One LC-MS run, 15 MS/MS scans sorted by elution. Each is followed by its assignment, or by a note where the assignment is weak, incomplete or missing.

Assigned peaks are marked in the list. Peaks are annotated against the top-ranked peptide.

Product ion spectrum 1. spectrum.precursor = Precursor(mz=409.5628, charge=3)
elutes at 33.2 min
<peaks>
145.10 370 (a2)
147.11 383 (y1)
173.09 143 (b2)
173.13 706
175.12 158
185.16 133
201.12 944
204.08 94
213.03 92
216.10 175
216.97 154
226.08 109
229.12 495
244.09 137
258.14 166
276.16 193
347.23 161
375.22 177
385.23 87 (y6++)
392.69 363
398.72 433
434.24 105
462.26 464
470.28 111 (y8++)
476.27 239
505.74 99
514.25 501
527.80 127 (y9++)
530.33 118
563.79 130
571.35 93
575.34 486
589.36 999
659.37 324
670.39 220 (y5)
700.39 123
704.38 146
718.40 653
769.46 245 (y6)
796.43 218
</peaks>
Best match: TADGIVSHLK[+58.0055]K (65%)
Measured neutral mass: 1225.667 Da

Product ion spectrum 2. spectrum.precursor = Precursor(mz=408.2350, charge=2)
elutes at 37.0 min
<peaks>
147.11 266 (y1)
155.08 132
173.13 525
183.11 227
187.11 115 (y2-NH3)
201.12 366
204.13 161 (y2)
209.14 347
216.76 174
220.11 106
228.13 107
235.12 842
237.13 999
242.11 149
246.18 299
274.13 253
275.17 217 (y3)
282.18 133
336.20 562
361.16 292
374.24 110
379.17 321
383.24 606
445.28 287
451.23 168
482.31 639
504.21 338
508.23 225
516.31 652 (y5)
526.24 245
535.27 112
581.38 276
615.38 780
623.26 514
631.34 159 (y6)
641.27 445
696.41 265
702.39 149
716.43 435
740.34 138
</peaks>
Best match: LADLQAGK (90%)
Cleavages seen: 5 of 7
Protein match: Inactive tyrosine-protein kinase 7 (PTK7, A0AAA9SE56)
Residues: 1022-1029
Measured neutral mass: 814.455 Da

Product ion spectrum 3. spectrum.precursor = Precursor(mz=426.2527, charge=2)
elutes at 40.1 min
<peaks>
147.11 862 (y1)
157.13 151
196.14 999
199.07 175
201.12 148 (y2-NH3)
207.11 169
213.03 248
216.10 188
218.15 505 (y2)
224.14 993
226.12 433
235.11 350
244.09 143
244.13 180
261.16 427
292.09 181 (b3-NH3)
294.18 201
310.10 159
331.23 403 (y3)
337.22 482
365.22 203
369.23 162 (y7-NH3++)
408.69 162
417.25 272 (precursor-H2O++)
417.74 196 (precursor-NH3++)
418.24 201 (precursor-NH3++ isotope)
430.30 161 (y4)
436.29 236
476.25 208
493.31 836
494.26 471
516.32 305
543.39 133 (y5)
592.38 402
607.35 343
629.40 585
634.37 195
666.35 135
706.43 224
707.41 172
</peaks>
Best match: D[-18.0106]PNIVIAK (85%)
Cleavages seen: 5 of 7
Protein match: Protein disulfide-isomerase A3 (PDIA3, P38657)
Residues: 426-433
Measured neutral mass: 850.491 Da

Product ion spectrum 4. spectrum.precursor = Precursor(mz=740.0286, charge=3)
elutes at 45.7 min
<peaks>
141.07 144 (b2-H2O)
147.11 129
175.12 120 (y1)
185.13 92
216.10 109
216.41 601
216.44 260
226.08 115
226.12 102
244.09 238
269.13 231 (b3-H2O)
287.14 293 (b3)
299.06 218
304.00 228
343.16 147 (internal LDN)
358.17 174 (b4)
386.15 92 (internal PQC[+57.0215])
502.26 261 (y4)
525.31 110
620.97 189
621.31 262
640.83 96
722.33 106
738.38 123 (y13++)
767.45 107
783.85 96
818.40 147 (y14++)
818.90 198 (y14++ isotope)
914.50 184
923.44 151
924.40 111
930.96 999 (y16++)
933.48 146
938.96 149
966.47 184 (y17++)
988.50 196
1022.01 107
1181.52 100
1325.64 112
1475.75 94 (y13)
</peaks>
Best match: GTQAPQC[+57.0215]PVAHLDNQVPTER (90%)
Cleavages seen: 6 of 19
Protein match: Small ribosomal subunit protein mS29 (DAP3, P82922)
Residues: 24-43
Measured neutral mass: 2217.064 Da

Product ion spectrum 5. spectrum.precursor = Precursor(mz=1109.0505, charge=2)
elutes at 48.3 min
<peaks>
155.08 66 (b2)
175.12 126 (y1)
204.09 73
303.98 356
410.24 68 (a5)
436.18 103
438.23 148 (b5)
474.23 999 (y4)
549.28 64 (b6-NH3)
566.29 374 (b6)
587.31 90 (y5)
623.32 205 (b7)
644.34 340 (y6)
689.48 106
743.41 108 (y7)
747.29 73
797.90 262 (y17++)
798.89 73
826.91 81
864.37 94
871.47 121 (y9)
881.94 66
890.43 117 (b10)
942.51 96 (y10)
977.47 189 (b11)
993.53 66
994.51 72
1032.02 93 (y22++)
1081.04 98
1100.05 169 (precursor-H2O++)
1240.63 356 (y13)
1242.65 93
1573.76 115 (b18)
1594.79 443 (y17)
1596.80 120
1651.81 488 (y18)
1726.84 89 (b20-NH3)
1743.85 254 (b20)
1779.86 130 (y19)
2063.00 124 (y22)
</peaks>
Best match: GPP[+15.9949]GLQGPP[+15.9949]GSP[+15.9949]GQAGAVGIP[+15.9949]GER (70%)
Measured neutral mass: 2216.086 Da

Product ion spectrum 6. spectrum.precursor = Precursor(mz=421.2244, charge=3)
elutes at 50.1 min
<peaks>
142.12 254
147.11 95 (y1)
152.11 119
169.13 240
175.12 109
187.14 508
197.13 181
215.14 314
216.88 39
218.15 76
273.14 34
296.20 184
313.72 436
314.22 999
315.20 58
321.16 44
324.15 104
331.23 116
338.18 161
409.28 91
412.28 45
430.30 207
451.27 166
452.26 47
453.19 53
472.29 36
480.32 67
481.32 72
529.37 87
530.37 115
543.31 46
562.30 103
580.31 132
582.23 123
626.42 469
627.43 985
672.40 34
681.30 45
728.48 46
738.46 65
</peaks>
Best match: IQPHFLEYSK (20%); else SYFRSGIIYR (20%)
The evidence is split between these peptides.
Measured neutral mass: 1260.651 Da

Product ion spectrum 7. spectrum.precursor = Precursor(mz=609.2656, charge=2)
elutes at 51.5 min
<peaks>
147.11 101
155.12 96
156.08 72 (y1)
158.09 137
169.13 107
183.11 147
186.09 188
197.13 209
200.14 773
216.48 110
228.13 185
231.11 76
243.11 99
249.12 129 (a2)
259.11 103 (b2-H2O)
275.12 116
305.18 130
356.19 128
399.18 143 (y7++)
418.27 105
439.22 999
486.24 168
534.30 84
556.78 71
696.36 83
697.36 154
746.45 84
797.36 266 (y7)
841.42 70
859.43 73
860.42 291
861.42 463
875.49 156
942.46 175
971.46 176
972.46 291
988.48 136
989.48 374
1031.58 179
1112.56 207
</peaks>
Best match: EFGSPDGVC[+57.0215]LH (50%)
Measured neutral mass: 1216.517 Da

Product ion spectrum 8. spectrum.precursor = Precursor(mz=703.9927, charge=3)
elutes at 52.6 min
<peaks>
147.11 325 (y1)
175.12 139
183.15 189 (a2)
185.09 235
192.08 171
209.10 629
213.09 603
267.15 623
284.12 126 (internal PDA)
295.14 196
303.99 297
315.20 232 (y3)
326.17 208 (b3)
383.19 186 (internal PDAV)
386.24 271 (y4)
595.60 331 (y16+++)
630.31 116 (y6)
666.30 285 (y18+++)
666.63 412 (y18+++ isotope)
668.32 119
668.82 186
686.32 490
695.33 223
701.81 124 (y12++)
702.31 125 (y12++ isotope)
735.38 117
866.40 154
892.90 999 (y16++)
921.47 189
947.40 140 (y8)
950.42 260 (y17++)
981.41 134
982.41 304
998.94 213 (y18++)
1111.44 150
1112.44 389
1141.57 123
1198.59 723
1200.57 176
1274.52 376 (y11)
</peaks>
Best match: IPDPDAVKPDDW[+15.9949]DEDAPAK (60%); else IPDPDAVKP[+15.9949]DDWDEDAPAK (15%)
The doubt is over which residue is modified.
Measured neutral mass: 2108.956 Da

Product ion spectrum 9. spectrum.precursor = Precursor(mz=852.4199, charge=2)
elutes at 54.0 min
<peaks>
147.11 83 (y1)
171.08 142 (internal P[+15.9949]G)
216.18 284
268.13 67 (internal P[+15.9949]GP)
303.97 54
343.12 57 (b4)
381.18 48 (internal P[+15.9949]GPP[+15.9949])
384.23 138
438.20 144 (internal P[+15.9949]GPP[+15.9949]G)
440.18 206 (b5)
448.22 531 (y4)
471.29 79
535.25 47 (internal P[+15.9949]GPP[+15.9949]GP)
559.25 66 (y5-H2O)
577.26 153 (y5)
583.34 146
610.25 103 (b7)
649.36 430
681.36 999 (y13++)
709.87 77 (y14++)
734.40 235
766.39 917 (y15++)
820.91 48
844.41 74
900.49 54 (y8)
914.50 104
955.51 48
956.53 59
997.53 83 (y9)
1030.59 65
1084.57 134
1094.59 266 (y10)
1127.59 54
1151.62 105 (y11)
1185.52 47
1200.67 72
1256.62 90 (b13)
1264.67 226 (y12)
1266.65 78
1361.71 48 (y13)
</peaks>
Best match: GDP[+15.9949]GPP[+15.9949]GPPPLIEP[+15.9949]GMK (75%); else GDP[+15.9949]GPP[+15.9949]GPPPLIEPGM[+15.9949]K (15%)
The doubt is over which residue is modified.
Protein match: Collagen type IV alpha 2 chain (COL4A2, F1N7Q7)
Residues: 969-985
Measured neutral mass: 1702.825 Da

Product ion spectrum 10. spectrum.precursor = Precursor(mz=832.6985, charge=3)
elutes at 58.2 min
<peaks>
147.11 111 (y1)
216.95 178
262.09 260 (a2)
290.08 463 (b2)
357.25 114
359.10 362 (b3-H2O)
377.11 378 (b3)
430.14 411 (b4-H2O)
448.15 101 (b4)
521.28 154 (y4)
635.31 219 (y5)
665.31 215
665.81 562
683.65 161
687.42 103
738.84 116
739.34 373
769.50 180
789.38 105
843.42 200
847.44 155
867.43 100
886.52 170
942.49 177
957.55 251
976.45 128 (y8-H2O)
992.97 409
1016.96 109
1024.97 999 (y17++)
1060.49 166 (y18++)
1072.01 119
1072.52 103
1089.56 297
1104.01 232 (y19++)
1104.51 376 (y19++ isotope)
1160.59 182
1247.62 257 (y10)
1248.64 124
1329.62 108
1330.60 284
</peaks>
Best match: C[+57.0215]ESAP[+15.9949]GC[+57.0215]GVWQ[+0.9840]RPMIDNPNYK (20%); else C[+57.0215]ESAPGC[+57.0215]GVWQ[+0.9840]RPM[+15.9949]IDNPNYK (15%); else C[+57.0215]ESAPGC[+57.0215]GVW[+15.9949]Q[+0.9840]RPMIDNPNYK (5%)
The doubt is over which residue is modified.
Measured neutral mass: 2495.074 Da

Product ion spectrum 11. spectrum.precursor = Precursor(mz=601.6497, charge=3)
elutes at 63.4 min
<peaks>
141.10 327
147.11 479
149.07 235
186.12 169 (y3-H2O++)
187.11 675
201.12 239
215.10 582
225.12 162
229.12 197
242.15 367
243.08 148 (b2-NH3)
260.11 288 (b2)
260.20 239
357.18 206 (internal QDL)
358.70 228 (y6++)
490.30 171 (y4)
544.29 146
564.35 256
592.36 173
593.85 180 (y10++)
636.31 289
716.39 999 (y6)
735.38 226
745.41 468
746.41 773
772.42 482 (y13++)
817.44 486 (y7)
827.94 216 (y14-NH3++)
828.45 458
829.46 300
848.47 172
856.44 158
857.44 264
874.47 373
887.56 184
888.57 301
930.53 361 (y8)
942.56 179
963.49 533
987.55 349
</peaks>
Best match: MQDLEAK[+57.0215]LTPETLTR (40%)
Measured neutral mass: 1801.927 Da

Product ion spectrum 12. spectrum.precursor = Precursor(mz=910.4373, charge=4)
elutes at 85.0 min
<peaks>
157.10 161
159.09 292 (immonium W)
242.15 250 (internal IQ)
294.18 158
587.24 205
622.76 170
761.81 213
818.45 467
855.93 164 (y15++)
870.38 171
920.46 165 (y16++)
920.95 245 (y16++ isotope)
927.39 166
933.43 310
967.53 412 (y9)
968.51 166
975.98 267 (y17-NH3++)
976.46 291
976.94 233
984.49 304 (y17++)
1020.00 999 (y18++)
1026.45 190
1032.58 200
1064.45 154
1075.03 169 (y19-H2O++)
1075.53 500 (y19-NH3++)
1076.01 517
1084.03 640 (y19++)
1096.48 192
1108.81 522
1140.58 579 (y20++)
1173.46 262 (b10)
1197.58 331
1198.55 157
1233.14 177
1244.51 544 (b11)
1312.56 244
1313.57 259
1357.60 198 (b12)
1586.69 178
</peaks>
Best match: VAWADENEEEAIIQAQEEEDIEKPVETHLSGK isolated at M+2 (90%)
Cleavages seen: 9 of 31
Protein match: DDRGK domain-containing protein 1 (DDRGK1, Q1LZB0)
Residues: 84-115
Measured neutral mass: 3637.720 Da (M+2 peak)

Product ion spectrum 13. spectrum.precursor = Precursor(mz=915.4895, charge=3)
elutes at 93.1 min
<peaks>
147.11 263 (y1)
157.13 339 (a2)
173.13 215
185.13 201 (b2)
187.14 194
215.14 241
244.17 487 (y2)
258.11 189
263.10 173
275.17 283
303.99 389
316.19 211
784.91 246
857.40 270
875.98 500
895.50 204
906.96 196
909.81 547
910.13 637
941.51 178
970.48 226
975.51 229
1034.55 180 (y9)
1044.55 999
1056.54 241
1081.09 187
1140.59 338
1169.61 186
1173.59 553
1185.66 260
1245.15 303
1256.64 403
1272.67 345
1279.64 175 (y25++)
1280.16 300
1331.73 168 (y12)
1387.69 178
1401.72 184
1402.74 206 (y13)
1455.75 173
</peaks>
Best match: ALSGGQSTLFIHAGAPTVSSENFILPK isolated at M+2 (60%)
Measured neutral mass: 2743.447 Da (M+2 peak)

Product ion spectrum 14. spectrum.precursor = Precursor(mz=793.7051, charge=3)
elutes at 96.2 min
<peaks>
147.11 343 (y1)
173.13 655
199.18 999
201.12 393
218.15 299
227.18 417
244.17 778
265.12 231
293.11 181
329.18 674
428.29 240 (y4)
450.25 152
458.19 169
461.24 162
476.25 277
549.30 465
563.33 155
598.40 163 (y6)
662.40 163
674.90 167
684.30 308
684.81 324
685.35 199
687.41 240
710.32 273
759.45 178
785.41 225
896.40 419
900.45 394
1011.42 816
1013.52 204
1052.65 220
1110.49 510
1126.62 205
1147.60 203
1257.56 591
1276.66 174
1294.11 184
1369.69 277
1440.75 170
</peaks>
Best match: QDMEQAMTPSEM[+15.9949]ANSLGLPALK isolated at M+1 (10%); else QDMEQAM[+15.9949]TPSEMANSLGLPALK isolated at M+1 (10%); else QDM[+15.9949]EQAMTPSEMANSLGLPALK isolated at M+1 (10%)
The doubt is over which residue is modified.
Measured neutral mass: 2378.093 Da (M+1 peak)

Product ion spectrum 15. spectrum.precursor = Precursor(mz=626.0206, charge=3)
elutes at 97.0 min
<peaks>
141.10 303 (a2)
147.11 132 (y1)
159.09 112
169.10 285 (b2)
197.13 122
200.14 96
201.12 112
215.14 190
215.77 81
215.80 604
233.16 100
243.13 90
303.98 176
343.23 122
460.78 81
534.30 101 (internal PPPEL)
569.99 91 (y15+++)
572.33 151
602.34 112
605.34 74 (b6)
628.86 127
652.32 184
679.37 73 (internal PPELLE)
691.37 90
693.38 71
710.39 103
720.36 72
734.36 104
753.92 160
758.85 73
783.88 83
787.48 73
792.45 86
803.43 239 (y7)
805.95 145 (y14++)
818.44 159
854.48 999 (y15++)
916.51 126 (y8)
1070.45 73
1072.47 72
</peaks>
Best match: APPPELLEIINEDVAKK (90%)
Cleavages seen: 6 of 16
Measured neutral mass: 1875.040 Da

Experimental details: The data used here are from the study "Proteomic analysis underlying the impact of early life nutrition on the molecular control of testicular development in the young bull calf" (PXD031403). The sample was sourced from Bos taurus. Conditions of this sample: material: testes parenchyma. Proteolysis was carried out with trypsin. Mass spectrometer Q Exactive, fragmentation HCD.